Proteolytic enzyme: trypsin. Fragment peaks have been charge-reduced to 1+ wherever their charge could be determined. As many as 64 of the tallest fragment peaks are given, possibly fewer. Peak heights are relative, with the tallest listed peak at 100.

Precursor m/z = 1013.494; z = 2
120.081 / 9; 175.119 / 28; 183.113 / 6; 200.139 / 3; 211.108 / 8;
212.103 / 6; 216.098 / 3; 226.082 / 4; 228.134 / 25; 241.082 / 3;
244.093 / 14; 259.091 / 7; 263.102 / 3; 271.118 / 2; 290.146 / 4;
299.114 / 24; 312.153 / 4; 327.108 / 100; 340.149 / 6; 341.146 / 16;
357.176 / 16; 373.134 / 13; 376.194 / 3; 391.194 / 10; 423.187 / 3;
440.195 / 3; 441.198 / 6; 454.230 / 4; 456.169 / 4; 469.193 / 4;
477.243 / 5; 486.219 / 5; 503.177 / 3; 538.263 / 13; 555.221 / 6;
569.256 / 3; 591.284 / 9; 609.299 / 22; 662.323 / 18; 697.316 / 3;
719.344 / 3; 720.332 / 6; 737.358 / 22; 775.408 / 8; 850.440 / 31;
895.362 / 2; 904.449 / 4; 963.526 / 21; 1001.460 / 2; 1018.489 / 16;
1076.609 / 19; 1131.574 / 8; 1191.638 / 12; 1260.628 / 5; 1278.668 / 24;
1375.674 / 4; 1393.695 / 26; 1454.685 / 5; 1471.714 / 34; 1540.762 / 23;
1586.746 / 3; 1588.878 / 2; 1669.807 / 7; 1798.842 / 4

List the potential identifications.
- LNEEFDSDLLLQAFTDR (0.99)

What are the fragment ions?
120.081 [imm. F], 175.119 [y1], 200.139 [a2], 211.108 [b2-NH3], 216.098 [internal NE-CO], 226.082 [internal NE-H2O], 228.134 [b2], 241.082 [internal EE-H2O], 244.093 [internal NE], 259.091 [internal EE], 263.102 [internal FD], 290.146 [y2], 340.149 [b3-NH3], 357.176 [b3], 373.134 [internal NEE], 391.194 [y3], 469.193 [b4-NH3], 486.219 [b4], 538.263 [y4], 591.284 [y5-H2O], 609.299 [y5], 719.344 [y6-H2O], 720.332 [y6-NH3], 737.358 [y6], 850.440 [y7], 963.526 [y8], 1076.609 [y9], 1191.638 [y10], 1278.668 [y11], 1375.674 [y12-H2O], 1393.695 [y12], 1540.762 [y13], 1669.807 [y14], 1798.842 [y15]

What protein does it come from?
Large ribosomal subunit protein mL44 (LOC113503182, A0A7E5WL14, Trichoplusia ni), residues 71 to 87.

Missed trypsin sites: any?
The peptide contains none.